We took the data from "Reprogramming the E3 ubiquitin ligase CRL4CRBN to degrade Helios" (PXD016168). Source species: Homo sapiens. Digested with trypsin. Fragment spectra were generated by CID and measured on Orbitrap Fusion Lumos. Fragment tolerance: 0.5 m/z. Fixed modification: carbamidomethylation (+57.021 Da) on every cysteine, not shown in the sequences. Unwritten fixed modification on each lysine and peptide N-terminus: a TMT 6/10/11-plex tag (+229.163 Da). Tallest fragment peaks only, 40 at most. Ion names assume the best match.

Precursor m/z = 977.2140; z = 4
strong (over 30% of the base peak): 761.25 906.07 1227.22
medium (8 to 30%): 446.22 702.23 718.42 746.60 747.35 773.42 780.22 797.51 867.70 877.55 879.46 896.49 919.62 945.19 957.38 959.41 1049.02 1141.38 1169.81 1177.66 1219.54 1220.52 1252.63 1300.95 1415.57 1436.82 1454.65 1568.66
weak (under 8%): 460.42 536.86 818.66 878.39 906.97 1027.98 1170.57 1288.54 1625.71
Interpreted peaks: 919.62: y3 | 460.42: y3++ | 718.42: y7++ | 797.51: y9++ | 877.55: y10++ | 906.07: y11++ | 1027.98: y13++ | 1141.38: y15++ | 761.25: y15+++ | 1169.81: y16++ | 780.22: y16+++ | 1227.22: y17++ | 818.66: y17+++ | 1300.95: y18++ | 867.70: y18+++ | 896.49: y19+++ | 446.22: b2 | 773.42: b5 | 536.86: b8++ | 1219.54: b9 | 1568.66: b12 | 1625.71: b13 | 1436.82: b24++ | 957.38: b7-H2O | 1288.54: b10-H2O | 1220.52: b9 isotope
Peptide: SEPDDSDPFSFDGPEIMGCTGCQIDWKK (confidence 99%)
Modified residues: only the fixed ones | Formula: C161[13C]12H260N37[15N]3O56S3 | Theoretical neutral mass: 3904.8203 Da | Mass error: +1.7 ppm | Intensity explained: 75% | Bonds covered: 15 of 27 | Protein's organism: Homo sapiens | Order not shown by the fragments: S1-E2, P3-D5, S6-P8, P14-E15, I16-M17, T20-G21, C22-I24, W26-K28